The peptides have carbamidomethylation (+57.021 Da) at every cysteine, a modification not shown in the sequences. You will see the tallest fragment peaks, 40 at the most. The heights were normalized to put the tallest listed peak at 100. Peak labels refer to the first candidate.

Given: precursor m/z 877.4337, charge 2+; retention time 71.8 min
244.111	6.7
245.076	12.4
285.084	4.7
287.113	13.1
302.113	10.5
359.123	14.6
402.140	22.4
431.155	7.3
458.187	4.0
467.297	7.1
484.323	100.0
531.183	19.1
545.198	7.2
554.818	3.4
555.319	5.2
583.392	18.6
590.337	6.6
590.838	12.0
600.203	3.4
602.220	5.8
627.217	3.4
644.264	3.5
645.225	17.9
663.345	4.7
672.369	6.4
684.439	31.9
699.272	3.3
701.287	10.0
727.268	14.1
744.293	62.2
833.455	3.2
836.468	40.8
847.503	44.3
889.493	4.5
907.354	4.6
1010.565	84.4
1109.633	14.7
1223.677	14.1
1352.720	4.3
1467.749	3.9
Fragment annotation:
ion	m/z
int(DE)	245.08
b2	287.11
int(WD)	302.11
b3	402.14
int(WDE)	431.16
int(DENV)	458.19
y4-17	467.30
y4	484.32
b4	531.18
int(WDEN)	545.20
y9^2	555.32
y5	583.39
b5-18	627.22
b5	645.23
y6	684.44
b6-17	727.27
b6	744.29
y7	847.50
b7	907.35
y8	1010.57
y9	1109.63
y10	1223.68
y11	1352.72
y12	1467.75
Putative peptide: (carb)-GWDENVYYTVPLVR
Match confidence: confident, 99%
Modified residues: carbamylation on the N-terminus; Calculated monoisotopic mass: 1752.8471 Da; Mass error: +3.3 ppm; Cleavages seen: 9 of 13; Protein: Protein NipSnap homolog 1 (NIPSNAP1, Q9BPW8); Neutral mass: 1752.853 Da

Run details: This sample is of Homo sapiens origin. Conditions of this sample: strain: BT-474; material: cultured breast cancer cells; extract: full proteome, hydrophilic strong anion exchange fractionation; fraction: 23. Proteolysis: trypsin. Fragmentation | HCD.